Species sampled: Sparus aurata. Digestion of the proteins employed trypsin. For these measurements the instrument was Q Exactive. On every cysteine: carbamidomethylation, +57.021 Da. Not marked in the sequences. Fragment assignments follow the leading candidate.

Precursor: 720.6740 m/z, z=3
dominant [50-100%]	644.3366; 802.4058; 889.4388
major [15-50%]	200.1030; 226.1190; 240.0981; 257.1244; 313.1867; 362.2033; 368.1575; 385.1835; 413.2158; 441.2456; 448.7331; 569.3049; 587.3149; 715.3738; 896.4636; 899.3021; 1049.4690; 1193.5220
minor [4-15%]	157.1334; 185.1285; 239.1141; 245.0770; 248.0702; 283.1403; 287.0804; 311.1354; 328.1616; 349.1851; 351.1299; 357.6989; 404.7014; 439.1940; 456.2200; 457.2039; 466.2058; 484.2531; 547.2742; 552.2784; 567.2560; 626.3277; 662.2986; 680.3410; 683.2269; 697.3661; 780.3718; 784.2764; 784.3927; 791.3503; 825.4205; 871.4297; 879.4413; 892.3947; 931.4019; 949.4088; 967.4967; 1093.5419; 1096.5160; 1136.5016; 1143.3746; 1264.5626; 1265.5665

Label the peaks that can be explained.
157.1334 -> a2 | 185.1285 -> b2 | 200.1030 -> int. AQ | 226.1190 -> int. PQ | 248.0702 -> int. SC | 257.1244 -> int. QQ | 283.1403 -> int. GPQ | 313.1867 -> b3 | 328.1616 -> int. AQQ | 349.1851 -> y8-H2O^2 | 362.2033 -> y4 | 385.1835 -> int. QQQ | 441.2456 -> b4 | 456.2200 -> int. AQQQ | 552.2784 -> b5-NH3 | 569.3049 -> b5 | 587.3149 -> y6 | 626.3277 -> y7-H2O | 644.3366 -> y7 | 680.3410 -> b6-NH3 | 697.3661 -> b6 | 715.3738 -> y8 | 784.3927 -> y9-H2O | 802.4058 -> y9 | 825.4205 -> b7 | 871.4297 -> y10-H2O | 889.4388 -> y10 | 896.4636 -> b8 | 967.4967 -> b9 | 1049.4690 -> y11 | 1093.5419 -> b11-H2O | 1136.5016 -> y12 | 1193.5220 -> y13 | 1264.5626 -> y14 | 1265.5665 -> y14 M+1

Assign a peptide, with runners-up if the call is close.
LAQQQQQAAGSCSSAGPQGGTK - 99%
Further peaks fit a co-eluting peptide: GEHDEDTDEDAGTEDNGEVK (3+), giving 683.2269 -> b6 | 784.2764 -> b7 | 899.3021 -> b8 | 1143.3746 -> b10